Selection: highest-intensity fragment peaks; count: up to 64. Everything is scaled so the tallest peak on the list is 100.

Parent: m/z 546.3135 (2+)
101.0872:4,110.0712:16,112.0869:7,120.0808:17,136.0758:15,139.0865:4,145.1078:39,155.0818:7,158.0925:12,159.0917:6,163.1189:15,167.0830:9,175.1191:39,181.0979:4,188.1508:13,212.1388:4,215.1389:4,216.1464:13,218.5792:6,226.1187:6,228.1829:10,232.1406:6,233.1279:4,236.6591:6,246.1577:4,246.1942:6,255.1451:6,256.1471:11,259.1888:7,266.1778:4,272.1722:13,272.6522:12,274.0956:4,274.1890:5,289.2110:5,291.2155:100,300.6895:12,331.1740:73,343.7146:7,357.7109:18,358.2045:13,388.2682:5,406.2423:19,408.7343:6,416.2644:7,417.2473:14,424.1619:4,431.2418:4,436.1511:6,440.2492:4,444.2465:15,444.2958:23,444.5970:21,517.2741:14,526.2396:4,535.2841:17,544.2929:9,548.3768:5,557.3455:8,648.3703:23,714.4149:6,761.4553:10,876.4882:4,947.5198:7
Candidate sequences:
#1 [+144.1021]-ADILEDK[+144.1021], probability 99%
Modifications: an iTRAQ 4-plex tag on the N-terminus and an iTRAQ 4-plex tag on K7
Formula: C42[13C]6H82N10[15N]2O16
Theoretical neutral mass: 1090.6114 Da
Precursor mass error: +1.0 ppm
Cleavages seen: 6 of 6
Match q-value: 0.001
Protein: Heterogeneous nuclear ribonucleoprotein M (HNRNPM, P52272)
Location: 233-239
Order not shown by the fragments: none
Interpreted peaks:
101.0872:4 (?),110.0712:16 (?),112.0869:7 (?),120.0808:17 (?),136.0758:15 (?),139.0865:4 (?),145.1078:39 (intact tag),155.0818:7 (?),158.0925:12 (?),159.0917:6 (?),163.1189:15 (?),167.0830:9 (?),175.1191:39 (?),181.0979:4 (?),188.1508:13 (a1),212.1388:4 (?),215.1389:4 (?),216.1464:13 (b1),218.5792:6 (?),226.1187:6 (?),228.1829:10 (?),232.1406:6 (?),233.1279:4 (?),236.6591:6 (?),246.1577:4 (?),246.1942:6 (?),255.1451:6 (?),256.1471:11 (?),259.1888:7 (?),266.1778:4 (?),272.1722:13 (?),272.6522:12 (?),274.0956:4 (?),274.1890:5 (y1-NH3),289.2110:5 (?),291.2155:100 (y1),300.6895:12 (?),331.1740:73 (b2),343.7146:7 (?),357.7109:18 (?),358.2045:13 (?),388.2682:5 (?),406.2423:19 (y2),408.7343:6 (?),416.2644:7 (a3),417.2473:14 (?),424.1619:4 (?),431.2418:4 (?),436.1511:6 (?),440.2492:4 (?),444.2465:15 (?),444.2958:23 (?),444.5970:21 (?),517.2741:14 (y3-H2O),526.2396:4 (?),535.2841:17 (y3),544.2929:9 (?),548.3768:5 (?),557.3455:8 (b4),648.3703:23 (y4),714.4149:6 (?),761.4553:10 (y5),876.4882:4 (y6),947.5198:7 (?)

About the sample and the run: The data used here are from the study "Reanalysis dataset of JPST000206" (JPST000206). The sample originates from Homo sapiens. Quantitative phosphoproteomics comparing a metastatic clone of the colorectal cancer cell line HCT116 with its non-metastatic parent clone. Sample conditions: strain: HCT116; material: cells; extract: IMAC phosphopeptide enrichment; itraq mix: metastatic clone (116, 117) and non-metastatic parent clone (114, 115). The sample was digested using trypsin. MS used: LTQ Orbitrap Velos.